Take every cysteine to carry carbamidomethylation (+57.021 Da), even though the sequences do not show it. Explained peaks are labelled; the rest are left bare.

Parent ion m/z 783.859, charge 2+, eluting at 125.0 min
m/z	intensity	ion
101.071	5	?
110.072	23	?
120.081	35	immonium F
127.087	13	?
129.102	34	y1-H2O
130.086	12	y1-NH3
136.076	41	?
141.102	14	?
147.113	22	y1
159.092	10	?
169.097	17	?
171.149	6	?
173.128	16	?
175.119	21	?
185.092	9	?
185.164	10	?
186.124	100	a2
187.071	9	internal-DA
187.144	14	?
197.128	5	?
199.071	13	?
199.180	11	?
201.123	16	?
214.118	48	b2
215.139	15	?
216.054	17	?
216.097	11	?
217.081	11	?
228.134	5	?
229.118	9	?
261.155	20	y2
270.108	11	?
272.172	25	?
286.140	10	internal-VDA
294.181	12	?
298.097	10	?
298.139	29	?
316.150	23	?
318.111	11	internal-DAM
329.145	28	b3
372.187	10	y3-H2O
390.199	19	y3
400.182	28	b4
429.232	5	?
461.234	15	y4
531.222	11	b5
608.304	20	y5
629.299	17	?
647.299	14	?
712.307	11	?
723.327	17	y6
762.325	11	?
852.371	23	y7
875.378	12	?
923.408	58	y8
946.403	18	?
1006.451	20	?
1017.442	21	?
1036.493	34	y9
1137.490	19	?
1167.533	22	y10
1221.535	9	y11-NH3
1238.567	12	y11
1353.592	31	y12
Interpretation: NVDAMLAES[+27.9949]FAENK
Match confidence: 90%
Calculated monoisotopic mass: 1565.7032 Da
Bond coverage: 12 of 13
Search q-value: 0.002
Neutral mass: 1565.703 Da

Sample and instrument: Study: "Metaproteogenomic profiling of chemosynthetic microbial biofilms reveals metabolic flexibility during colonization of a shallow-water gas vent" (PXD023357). Experimental condition: organism: microbial mat metagenome (Epsilon- and Gammaproteobacteria); material: filamentous microbial biofilm; setting: shallow-water marine gas vent, about 3 m depth; extract: total protein, Laemmli buffer and urea, in-gel trypsin digest; method: label-free nanoLC-MS/MS, C18, Q Exactive HF, data-dependent acquisition. Enzyme used for proteolysis: trypsin.